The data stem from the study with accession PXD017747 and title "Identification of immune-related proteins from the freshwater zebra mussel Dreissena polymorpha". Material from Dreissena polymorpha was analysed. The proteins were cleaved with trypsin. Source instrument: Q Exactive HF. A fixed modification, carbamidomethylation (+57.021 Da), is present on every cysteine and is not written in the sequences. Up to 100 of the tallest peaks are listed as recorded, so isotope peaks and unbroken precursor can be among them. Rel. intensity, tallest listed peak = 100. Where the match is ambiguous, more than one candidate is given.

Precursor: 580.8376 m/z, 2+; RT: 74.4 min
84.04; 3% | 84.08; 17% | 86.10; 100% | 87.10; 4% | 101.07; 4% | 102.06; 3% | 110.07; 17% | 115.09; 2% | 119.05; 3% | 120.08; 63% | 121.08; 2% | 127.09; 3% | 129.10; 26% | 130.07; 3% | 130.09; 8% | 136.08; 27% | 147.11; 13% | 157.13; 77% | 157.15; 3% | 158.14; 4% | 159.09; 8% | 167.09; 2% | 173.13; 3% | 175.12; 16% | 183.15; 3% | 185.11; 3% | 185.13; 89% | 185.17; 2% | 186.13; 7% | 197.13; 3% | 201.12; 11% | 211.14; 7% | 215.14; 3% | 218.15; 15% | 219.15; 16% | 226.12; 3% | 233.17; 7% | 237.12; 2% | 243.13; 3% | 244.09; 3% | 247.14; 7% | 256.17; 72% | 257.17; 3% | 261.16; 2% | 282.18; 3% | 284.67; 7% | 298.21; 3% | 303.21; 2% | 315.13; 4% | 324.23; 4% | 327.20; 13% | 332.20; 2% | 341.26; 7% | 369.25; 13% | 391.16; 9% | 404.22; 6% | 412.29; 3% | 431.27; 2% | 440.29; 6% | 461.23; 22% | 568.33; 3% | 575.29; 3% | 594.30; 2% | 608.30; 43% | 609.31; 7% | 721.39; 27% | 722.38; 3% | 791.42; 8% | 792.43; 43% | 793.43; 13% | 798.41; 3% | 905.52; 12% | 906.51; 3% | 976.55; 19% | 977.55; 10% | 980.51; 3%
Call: ALALAIFGGEAK, very strong, 99%
Monoisotopic mass: 1159.6601 Da; Mass error: +0.5 ppm; Explained intensity: 80%; Measured neutral mass: 1159.661 Da; Stretches of unproven order: A1-L2, G9-E10
What each peak is: 84.04 imm. E-H2O, 84.08 imm. K-NH3, 86.10 imm. L/I, 87.10 imm. L/I iso1, 102.06 imm. E, 120.08 imm. F, 121.08 imm. F iso1, 129.10 y1-H2O, 130.09 y1-NH3, 147.11 y1, 157.13 a2, 158.14 a2 iso1, 185.13 b2, 186.13 b2 iso1, 201.12 y2-NH3, 218.15 y2, 233.17 IF-CO internal, 244.09 GGE internal, 256.17 b3, 257.17 b3 iso1, 261.16 IF internal, 298.21 LAL internal, 315.13 GGEA internal, 332.20 AIF internal, 341.26 a4, 369.25 b4, 391.16 FGGE internal, 404.22 y4, 412.29 a5, 440.29 b5, 461.23 y5, 608.30 y6, 609.31 y6 iso1, 721.39 y7, 722.38 y7 iso1, 792.43 y8, 793.43 y8 iso1, 905.52 y9, 906.51 y9 iso1, 976.55 y10, 977.55 y10 iso1